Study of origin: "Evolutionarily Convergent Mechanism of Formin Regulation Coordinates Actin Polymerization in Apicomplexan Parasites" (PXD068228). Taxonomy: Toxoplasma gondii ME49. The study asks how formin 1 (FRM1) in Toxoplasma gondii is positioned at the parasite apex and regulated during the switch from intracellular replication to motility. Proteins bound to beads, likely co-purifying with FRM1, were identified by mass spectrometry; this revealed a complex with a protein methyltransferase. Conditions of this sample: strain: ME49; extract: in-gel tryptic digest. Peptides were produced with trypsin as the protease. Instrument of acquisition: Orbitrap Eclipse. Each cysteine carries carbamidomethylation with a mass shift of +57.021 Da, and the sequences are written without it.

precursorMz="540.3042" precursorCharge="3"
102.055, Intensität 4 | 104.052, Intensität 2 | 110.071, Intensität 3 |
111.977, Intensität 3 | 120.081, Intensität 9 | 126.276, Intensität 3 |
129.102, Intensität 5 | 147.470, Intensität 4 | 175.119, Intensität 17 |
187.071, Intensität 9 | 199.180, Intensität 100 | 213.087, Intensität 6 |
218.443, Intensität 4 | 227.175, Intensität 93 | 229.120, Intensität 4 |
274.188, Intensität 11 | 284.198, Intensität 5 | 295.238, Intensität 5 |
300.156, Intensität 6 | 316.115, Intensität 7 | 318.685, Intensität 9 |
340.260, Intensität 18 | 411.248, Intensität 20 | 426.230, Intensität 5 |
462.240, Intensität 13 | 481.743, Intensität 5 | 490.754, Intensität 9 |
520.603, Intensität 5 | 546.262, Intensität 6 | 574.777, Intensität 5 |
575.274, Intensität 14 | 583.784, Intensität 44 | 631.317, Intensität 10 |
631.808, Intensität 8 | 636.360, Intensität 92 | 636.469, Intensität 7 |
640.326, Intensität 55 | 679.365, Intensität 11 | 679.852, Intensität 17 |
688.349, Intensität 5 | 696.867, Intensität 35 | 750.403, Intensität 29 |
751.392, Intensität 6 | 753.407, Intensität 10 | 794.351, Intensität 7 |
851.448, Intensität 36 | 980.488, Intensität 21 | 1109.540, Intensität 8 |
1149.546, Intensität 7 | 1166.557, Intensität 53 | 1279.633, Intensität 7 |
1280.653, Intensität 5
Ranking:
#1 ILILGEETNPQHVR (confidence 0.99)
Mods: none
Elemental formula: C71H119N21O22
Share of listed intensity explained: 87%
Cleavages seen: 12 of 13
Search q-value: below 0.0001
Source protein: Spindle assembly abnormal protein 6 N-terminal domain-containing protein (TGME49_301420, A0A125YIU0)
Organism: Toxoplasma gondii
Residues the ladder does not order: P10-Q11
Marked peaks: immonium E (102.055), immonium H (110.071), y1 (175.119), internal GE (187.071), a2 (199.180), b2 (227.175), y2 (274.188), internal ILG (284.198), internal LGE (300.156), internal GEE (316.115), y5²⁺ (318.685), b3 (340.260), y3 (411.248), y7²⁺ (426.230), y8-H2O²⁺ (481.743), y8²⁺ (490.754), y9-H2O²⁺ (546.262), y10-H2O²⁺ (574.777), y10-NH3²⁺ (575.274), y10²⁺ (583.784), y11-H2O²⁺ (631.317), y11-NH3²⁺ (631.808), y5 (636.360), y11²⁺ (640.326), y12-NH3²⁺ (688.349), y12²⁺ (696.867), y6 (750.403), y13²⁺ (753.407), y7 (851.448), y8 (980.488), y9 (1109.540), y10-NH3 (1149.546), y10 (1166.557), y11 (1279.633)